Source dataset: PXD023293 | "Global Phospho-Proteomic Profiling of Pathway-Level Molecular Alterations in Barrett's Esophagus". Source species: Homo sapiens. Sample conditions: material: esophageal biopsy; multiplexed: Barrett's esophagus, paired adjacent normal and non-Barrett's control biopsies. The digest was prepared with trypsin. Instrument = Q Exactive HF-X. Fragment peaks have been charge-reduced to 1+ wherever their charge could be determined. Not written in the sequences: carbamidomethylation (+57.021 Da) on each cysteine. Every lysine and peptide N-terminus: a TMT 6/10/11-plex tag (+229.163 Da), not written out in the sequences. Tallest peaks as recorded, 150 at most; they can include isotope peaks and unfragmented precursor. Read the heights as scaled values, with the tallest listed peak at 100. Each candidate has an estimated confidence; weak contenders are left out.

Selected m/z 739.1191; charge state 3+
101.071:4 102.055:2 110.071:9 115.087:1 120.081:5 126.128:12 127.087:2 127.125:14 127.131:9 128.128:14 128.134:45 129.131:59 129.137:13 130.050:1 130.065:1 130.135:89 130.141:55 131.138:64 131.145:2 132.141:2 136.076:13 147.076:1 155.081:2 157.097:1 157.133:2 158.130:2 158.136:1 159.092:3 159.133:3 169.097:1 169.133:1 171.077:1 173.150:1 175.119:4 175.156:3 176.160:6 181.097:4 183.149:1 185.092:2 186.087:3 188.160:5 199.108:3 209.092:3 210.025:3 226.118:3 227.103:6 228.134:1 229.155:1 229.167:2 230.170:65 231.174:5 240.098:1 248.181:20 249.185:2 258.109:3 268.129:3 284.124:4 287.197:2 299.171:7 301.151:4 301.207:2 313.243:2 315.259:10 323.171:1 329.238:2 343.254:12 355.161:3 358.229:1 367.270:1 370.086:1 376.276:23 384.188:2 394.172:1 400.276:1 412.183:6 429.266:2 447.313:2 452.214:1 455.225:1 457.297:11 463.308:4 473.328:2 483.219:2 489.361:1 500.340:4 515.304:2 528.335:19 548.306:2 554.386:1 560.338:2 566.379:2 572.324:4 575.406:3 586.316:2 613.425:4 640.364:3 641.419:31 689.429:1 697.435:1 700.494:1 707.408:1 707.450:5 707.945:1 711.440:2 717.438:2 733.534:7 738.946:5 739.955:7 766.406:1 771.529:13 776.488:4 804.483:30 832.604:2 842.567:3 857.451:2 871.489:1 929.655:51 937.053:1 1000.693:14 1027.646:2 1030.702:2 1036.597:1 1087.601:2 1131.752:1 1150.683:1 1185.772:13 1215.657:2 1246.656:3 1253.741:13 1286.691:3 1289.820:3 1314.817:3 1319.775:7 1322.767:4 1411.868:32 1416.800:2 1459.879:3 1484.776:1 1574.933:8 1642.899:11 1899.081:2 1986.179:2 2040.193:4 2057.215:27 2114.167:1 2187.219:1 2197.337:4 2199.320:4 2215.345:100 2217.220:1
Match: INALYPEGQAPVKK
Conf.: confident, 99%
Calculated monoisotopic mass: 2214.3345 Da
Precursor mass error: +0.4 ppm
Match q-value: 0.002
Protein match: Transgelin-2 (TAGLN2, P37802)
Position in protein: 66-79
Species: Homo sapiens
Cleavage: one end was not made by the enzyme
Order not fixed by the main ion series: none
Fragment matches:
376.28  y1
733.53  y2
367.27  y2^2+
832.60  y3
929.66  y4
1000.69  y5
1185.77  y7
1314.82  y8
1411.87  y9
1574.93  y10
937.05  y13^2+
343.25  b1
457.30  b2
528.34  b3
641.42  b4
804.48  b5
1087.60  b8
1215.66  b9
1286.69  b10
697.44  y9-H2O^2+
315.26  a1
500.34  a3
613.43  a4
776.49  a5
2215.35  parent
284.12  internal PEG
299.17  internal NAL
412.18  internal PEGQ
483.22  internal PEGQA
554.39  internal PVK
101.07  imm. Q
102.06  imm. E
136.08  imm. Y
230.17  whole tag
126.13  tag reporter
127.13  tag reporter
127.13  tag reporter
128.13  tag reporter
128.13  tag reporter
129.13  tag reporter
129.14  tag reporter
130.14  tag reporter
130.14  tag reporter
131.14  tag reporter
131.15  tag reporter
132.14  tag reporter M+1
231.17  whole tag M+1